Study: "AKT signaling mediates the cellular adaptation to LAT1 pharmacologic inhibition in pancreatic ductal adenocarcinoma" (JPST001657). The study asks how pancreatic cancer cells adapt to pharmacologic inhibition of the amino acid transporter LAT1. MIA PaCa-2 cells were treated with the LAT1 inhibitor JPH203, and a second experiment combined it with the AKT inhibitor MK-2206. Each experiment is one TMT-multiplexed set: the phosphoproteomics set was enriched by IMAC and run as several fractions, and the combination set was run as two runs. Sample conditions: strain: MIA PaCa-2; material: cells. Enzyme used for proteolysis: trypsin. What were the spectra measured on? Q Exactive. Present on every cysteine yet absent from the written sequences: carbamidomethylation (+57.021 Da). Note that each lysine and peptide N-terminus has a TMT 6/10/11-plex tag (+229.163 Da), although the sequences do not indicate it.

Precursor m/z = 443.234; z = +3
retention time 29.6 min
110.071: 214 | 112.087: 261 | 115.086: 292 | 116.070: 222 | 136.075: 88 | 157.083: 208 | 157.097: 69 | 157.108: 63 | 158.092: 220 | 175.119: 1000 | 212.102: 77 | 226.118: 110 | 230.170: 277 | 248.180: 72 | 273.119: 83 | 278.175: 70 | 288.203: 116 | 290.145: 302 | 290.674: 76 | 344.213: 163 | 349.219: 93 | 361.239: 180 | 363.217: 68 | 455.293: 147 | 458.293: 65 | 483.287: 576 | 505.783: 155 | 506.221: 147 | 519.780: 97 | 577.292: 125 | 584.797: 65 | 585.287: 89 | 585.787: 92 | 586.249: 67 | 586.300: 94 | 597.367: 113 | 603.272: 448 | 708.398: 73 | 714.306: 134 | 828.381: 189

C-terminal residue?
Residue: arginine (R).

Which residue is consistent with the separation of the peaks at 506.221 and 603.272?
The observed gap, 97.051, agrees with the residue mass of proline (P), 97.053.

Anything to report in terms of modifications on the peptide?
The answer is no.

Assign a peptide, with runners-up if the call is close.
NRPQPSEDR
Estimated confidence: 99%
Could also be: -

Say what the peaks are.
{"y1+": 175.12, "b2-NH3+": 483.29, "y5+": 603.27, "y2+": 290.15, "intact tag": 230.17, "Imm-R-NH3": 112.09, "y1-NH3+": 158.09, "y7+": 828.38, "b1+": 344.21, "y4+": 506.22, "y6-NH3+": 714.31, "b8++": 577.29, "b3+": 597.37, "internal PQ": 226.12, "b7++": 519.78, "y2-NH3+": 273.12, "b3-NH3++": 290.67, "b4-NH3+": 708.40, "b4++": 363.22, "y5-NH3+": 586.25, "y1-H2O+": 157.11}

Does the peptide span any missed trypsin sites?
No, none.

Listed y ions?
y1, y2, y4, y5 and y7.

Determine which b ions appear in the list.
b1, b3, b4, b7 and b8.

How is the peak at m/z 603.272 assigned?
m/z 603.272 is y5+: the last 5 residues (PSEDR), charge 1+.